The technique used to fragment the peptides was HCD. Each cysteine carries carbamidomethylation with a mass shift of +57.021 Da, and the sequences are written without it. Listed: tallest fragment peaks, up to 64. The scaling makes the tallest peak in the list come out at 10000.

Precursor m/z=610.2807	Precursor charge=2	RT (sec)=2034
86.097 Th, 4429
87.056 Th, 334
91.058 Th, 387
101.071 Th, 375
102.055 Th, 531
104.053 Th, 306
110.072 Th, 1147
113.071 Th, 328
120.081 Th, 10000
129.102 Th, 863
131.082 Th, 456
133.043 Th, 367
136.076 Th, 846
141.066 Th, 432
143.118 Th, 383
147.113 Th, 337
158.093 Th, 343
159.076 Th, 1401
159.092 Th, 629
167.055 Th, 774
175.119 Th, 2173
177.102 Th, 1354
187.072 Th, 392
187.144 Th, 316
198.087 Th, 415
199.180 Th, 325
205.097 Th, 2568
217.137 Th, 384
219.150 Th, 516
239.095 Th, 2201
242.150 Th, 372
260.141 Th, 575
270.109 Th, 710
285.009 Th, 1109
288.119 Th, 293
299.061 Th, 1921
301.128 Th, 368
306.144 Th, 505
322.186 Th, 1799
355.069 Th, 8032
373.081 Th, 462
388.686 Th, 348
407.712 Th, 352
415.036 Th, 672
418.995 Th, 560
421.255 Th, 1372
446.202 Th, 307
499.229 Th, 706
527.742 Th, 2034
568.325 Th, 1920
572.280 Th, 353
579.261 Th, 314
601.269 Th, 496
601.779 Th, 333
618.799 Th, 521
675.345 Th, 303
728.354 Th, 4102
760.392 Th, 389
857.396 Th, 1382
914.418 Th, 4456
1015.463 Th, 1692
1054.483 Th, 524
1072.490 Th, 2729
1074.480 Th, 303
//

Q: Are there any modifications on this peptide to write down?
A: None.

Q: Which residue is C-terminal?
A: Arginine, symbol R.

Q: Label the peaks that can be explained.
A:
  175.119 y1 +R
  322.186 y2 +F
  421.255 y3 +V
  568.325 y4 +F
  728.354 y5 +C
  857.396 y6 +E
  914.418 y7 +G
  1015.463 y8 +T
  1072.490 y9 +G
  205.097 b2 +FG
  306.144 b3 +T
  158.093 y1-NH3
  499.229 y8-H2O++
  1054.483 y9-H2O
  527.742 y9-H2O++
  177.102 a2
  131.082 GT-CO internal
  141.066 GT-H2O internal
  159.076 GT internal
  187.072 GE internal
  270.109 TGE-H2O internal
  288.119 TGE internal
  102.055 E immonium
  120.081 F immonium
  133.043 C(cam) immonium

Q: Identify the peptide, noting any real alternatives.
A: FGTGECFVFR
Probability: 0.99

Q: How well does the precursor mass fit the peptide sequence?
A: Calculation gives m/z 610.2819, hence an error of -1.9 ppm.

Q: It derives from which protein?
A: TBC1 domain family member 24 (TBC1D24, Q9ULP9), residues 425 to 434.

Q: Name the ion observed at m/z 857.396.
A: m/z 857.396, ion y6, the last 6 residues (ECFVFR), charge 1+.

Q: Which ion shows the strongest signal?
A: That's F immonium at m/z 120.081, in other words the immonium ion of phenylalanine.